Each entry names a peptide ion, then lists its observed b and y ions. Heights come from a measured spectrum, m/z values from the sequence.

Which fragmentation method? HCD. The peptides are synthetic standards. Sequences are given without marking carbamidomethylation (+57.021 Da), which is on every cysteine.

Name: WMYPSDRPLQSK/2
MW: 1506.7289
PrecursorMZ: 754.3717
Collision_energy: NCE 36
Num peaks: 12
147.113 10 y1
234.145 8 y2
318.127 30 b2
481.190 3 b3
514.280 24 y9++
572.340 3 y5
595.812 9 y10++
728.441 19 y6
930.500 10 y8
1027.553 100 y9
1190.616 35 y10
1321.657 8 y11

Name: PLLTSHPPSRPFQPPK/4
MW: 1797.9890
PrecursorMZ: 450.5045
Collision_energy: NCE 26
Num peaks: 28
147.113 4 y1
211.144 17 b2
244.166 4 y2
324.228 3 b3
325.187 11 b6++
341.218 14 y3
384.217 54 y10+++
425.276 2 b4
429.903 5 y11+++
444.247 3 b12+++
458.914 6 y12+++
478.769 2 y8++
486.933 28 b13+++
492.597 15 y13+++
512.308 4 b5
519.284 3 b14+++
527.296 38 y9++
530.291 59 y14+++
567.986 26 y15+++
575.822 100 y10++
644.352 6 y11++
649.367 10 b6
687.867 12 y12++
729.896 7 b13++
738.391 22 y13++
794.933 3 y14++
1053.584 2 y9
1150.637 3 y10

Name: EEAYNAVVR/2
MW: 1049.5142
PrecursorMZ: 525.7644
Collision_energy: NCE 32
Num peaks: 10
175.119 2 y1
259.092 31 b2
274.187 9 y2
330.130 5 b3
373.256 7 y3
444.293 7 y4
558.336 5 y5
721.399 70 y6
792.436 100 y7
921.479 8 y8

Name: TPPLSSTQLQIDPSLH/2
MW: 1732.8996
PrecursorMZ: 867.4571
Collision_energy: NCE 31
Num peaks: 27
156.077 58 y1
199.108 35 b2
269.161 15 y2
296.160 14 b3
356.193 5 y3
409.245 12 b4
453.246 100 y4
496.277 6 b5
568.273 22 y5
583.309 3 b6
681.357 11 y6
684.356 2 b7
768.407 13 y14++
809.415 10 y7
812.415 7 b8
816.933 60 y15++
922.499 14 y8
925.499 8 b9
1050.558 4 y9
1053.557 6 b10
1151.605 9 y10
1166.642 5 b11
1238.638 13 y11
1281.668 14 b12
1325.670 21 y12
1438.754 5 y13
1535.806 37 y14